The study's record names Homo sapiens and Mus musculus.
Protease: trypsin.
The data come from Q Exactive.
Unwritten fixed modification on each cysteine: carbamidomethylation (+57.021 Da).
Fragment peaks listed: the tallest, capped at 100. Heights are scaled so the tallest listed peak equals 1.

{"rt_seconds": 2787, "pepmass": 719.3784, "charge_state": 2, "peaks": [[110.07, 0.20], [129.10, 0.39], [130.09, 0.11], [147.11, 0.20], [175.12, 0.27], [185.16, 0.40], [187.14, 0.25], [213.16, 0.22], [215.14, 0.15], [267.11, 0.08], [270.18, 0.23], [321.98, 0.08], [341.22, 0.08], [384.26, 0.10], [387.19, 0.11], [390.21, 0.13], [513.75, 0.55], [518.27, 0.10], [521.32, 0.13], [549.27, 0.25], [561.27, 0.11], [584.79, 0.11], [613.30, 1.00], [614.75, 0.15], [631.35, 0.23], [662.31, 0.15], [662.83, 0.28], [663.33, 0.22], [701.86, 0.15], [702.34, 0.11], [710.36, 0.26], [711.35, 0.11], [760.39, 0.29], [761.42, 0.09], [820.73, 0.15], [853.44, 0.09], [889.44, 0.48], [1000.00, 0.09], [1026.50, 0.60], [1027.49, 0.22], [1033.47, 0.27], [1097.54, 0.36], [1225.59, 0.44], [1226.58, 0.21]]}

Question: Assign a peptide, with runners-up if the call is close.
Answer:
1) LVGAAHEELQQSR 99%

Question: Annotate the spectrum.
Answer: 175.12 y1 +R, 390.21 y3 +QS, 518.27 y4 +Q, 631.35 y5 +L, 760.39 y6 +E, 889.44 y7 +E, 1026.50 y8 +H, 513.75 y8^2+, 1097.54 y9 +A, 549.27 y9^2+, 584.79 y10^2+ +A, 1225.59 y11 +G, 613.30 y11^2+, 662.83 y12^2+ +V, 213.16 b2 +LV, 270.18 b3 +G, 341.22 b4 +A, 185.16 a2, 267.11 internal HE, 110.07 imm H

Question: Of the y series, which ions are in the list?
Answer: y1, y3, y4, y5, y6, y7, y8, y9, y10, y11 and y12.